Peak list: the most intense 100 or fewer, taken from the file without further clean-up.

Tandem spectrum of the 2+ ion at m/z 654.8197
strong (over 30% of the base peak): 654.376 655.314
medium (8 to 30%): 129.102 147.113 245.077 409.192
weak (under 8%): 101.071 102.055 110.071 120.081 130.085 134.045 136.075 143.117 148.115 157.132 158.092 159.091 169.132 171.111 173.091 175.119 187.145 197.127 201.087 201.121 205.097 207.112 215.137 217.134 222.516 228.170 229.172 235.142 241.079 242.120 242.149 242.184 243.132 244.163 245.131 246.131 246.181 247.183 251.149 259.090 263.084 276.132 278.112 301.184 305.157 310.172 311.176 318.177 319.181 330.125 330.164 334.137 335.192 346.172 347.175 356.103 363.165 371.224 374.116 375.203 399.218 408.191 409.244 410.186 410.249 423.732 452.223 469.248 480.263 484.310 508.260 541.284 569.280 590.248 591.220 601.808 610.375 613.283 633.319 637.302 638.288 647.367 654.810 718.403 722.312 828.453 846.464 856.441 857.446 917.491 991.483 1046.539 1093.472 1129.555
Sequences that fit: {"IKELSFQAEED": 0.99}
Elemental formula: C57H89N13O22; Mass error: +0.3 ppm; Explained intensity: 13%; Backbone bonds with an ion: 8 of 10; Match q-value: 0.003; From protein: Myosin heavy chain, muscle (PSYICH_LOCUS1747, A0A9P0CBR1); Observed mass: 1307.625 Da
Fragment assignments:
  245.077 y2-18
  134.045 y1
  120.081 Imm-F
  102.055 Imm-E
  263.084 y2
  101.071 Imm-Q
  371.224 b3
  917.491 b8
  654.810 prec(2+)
  846.464 b7
  1046.539 b9
  374.116 y3-18
  242.184 b2
  423.732 b7(2+)
  591.220 y5
  718.403 b6
  484.310 b4
  828.453 b7-18

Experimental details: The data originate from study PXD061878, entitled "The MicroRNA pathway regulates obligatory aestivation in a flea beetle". Sample: Psylliodes chrysocephalus. Enzyme used for proteolysis: trypsin. Acquired on Q Exactive with HCD.